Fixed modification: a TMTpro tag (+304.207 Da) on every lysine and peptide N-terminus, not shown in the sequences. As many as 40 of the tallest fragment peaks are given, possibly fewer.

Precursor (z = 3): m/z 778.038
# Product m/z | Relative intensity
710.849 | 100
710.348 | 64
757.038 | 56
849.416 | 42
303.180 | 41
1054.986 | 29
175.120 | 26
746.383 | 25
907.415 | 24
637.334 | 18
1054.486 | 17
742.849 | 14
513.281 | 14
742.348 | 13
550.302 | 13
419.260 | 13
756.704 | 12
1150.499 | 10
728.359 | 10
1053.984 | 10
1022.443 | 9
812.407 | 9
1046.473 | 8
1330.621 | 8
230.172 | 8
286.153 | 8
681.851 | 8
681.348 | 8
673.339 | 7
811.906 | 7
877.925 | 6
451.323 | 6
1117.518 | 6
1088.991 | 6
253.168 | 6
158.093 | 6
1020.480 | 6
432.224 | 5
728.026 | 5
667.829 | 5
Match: NMSPDLRQDFNM[Oxidation]MEQR
Match confidence: fair
Could also be: NMSPDLRQDFNMM[Oxidation]EQR - speculative
From protein: Gamma-adducin (Add3, Q9QYB5) | Taxon: Mus musculus | Neutral mass: 2331.092 Da
Fragment annotation, taking the likeliest candidate:
y(1)-NH3: 158.093
y(1): 175.120
y(2)-NH3: 286.153
y(2): 303.180
b(1): 419.260
y(3): 432.224
int. DLRQ: 513.281
b(2): 550.302
b(3): 637.334
b(9)++: 681.348
b(9)++ 13C: 681.851
y(11)-CH4SO++: 710.348
y(11)-CH4SO++ 13C: 710.849
y(11)++: 742.348
y(11)++ 13C: 742.849
parent-CH4SO+++: 756.704
b(11)++: 811.906
b(11)++ 13C: 812.407
b(5): 849.416
y(7)-CH4SO: 907.415
y(8)-CH4SO: 1022.443
y(9)-CH4SO: 1150.499

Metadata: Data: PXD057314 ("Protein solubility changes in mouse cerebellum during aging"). Sample from Mus musculus. Conditions of this sample: run type: fraction series; material: cerebellum; fraction: 64. The sample was digested using trypsin. Instrument used: Orbitrap Exploris 480. Fragmentation used: HCD.